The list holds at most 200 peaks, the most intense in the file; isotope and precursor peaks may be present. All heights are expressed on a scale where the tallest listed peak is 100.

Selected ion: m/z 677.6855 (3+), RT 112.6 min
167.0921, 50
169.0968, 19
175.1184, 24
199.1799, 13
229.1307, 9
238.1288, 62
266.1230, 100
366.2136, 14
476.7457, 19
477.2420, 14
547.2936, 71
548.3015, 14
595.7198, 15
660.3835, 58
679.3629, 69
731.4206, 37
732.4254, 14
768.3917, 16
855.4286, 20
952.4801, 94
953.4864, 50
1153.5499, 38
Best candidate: H[+57.0215]APAILAFSNPSTNSYKR
Match probability: 45%
Other possibilities: [+57.0215]-HAPAILAFSNPSTNSYKR, 25%
The fragments leave the site open.
Measured neutral mass: 2030.035 Da
Peak assignments (first sequence): [(266.1230, "b2+"), (952.4801, "y8+"), (547.2936, "b5+"), (238.1288, "a2+"), (660.3835, "b6+"), (167.0921, "a1+"), (953.4864, "y8+ isotope"), (1153.5499, "y10+"), (731.4206, "b7+"), (175.1184, "y1+"), (855.4286, "y7+"), (476.7457, "y8++"), (169.0968, "int AP"), (768.3917, "y6+"), (732.4254, "b7+ isotope"), (548.3015, "b5+ isotope"), (366.2136, "b7++")]

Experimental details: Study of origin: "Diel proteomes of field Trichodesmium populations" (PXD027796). The sample: organism: Trichodesmium; material: colonies of mixed morphology; setting: open ocean surface, subtropical Atlantic; extract: SDS protein extract, tryptic digest. Proteins were digested with trypsin. The instrument was Q Exactive HF.